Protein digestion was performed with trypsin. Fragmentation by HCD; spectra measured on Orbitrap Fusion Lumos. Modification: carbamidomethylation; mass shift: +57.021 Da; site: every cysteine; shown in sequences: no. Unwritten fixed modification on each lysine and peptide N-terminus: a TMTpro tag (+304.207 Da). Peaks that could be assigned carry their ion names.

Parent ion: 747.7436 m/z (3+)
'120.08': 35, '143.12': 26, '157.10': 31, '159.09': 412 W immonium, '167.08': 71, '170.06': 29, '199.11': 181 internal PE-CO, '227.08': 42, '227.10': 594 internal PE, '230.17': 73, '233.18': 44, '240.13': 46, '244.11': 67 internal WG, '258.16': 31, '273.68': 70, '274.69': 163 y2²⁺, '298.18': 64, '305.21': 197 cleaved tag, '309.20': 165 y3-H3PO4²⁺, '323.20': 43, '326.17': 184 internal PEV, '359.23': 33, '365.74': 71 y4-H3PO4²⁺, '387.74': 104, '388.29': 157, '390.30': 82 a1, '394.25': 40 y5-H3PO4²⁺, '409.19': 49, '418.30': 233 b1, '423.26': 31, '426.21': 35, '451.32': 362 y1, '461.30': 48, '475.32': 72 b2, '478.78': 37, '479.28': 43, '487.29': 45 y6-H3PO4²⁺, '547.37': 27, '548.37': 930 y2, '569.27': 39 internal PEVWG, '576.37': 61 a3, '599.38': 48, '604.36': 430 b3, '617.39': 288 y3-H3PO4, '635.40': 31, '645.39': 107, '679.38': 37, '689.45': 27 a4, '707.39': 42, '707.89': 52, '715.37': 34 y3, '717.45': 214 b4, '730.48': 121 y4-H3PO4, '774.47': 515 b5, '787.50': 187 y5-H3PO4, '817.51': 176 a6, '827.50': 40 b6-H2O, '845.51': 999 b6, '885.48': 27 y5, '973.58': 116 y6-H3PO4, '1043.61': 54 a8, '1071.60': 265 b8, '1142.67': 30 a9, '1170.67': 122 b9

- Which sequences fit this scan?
  IGELGAPEVWGLS(ph)PK
Posterior probability: 0.99

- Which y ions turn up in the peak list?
  y1, y2, y3 and y5.

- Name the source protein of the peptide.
  NF-kappa-B-activating protein (NKAP, Q8N5F7), residues 137 to 151.

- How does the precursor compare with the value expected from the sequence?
  The calculated m/z is 747.7440, so the error is -0.6 ppm.

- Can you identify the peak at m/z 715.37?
  m/z 715.37 is identified as y3, representing the last 3 residues (SPK), charge 1+.